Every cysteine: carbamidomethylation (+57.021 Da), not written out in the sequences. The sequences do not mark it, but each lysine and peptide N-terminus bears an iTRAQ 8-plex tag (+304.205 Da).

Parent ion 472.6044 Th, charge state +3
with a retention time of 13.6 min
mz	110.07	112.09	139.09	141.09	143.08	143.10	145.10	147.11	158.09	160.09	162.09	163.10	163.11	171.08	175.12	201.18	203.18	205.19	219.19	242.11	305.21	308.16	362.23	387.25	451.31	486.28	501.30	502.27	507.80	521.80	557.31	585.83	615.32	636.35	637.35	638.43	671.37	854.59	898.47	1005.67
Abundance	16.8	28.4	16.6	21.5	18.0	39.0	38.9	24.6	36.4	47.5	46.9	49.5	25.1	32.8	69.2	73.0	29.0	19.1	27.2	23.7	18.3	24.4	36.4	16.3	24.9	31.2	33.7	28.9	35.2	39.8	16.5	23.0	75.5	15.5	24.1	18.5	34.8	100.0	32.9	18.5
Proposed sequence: GRP(+15.99)GLP(+15.99)GAAGAR
Reliability: likely
Observed mass: 1414.791 Da
Fragment annotation: 175.12 -> y1+ | 502.27 -> y6+ | 615.32 -> y7+ | 308.16 -> y7++ | 898.47 -> y10+ | 362.23 -> b1+ | 486.28 -> b7++ | 521.80 -> b8++ | 557.31 -> b9++ | 585.83 -> b10++ | 158.09 -> y1-NH3+ | 501.30 -> b2-NH3+ | 671.37 -> b4-NH3+ | 242.11 -> internal P(+15.99)GA | 112.09 -> imm(R-NH3) | 305.21 -> cleaved tag

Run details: The biological source of the sample is Homo sapiens. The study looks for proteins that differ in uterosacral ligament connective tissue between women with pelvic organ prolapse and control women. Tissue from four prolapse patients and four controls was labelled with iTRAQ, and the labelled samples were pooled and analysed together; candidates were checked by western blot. Tissue ground in liquid nitrogen, extracted in SDS/DTT/Tris buffer at 95 °C with sonication, tryptic digestion, iTRAQ labelling, LC-MS/MS on a Q Exactive. Recorded for this sample: material: uterosacral ligament connective tissue. Digestion enzyme: trypsin. Acquisition instrument: Q Exactive.